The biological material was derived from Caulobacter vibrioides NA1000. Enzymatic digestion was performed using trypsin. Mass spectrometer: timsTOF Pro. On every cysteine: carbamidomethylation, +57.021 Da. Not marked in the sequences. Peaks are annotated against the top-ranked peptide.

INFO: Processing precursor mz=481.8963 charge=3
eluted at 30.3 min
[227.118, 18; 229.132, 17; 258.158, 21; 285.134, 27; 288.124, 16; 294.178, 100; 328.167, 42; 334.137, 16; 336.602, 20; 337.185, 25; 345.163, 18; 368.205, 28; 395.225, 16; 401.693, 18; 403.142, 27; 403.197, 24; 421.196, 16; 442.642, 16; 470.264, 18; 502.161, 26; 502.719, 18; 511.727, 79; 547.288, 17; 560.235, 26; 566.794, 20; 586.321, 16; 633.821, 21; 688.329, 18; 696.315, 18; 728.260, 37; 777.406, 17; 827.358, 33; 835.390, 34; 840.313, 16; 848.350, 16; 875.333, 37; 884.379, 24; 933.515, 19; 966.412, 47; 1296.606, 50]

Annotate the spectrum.
294.178 y2, 696.315 y6, 827.358 y7, 884.379 y8, 1296.606 y11, 835.390 b7, 258.158 b2-H2O, 334.137 internal ADF, 403.142 internal SEAD

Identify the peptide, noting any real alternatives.
FKFHGMSEADFK
How sure: 99%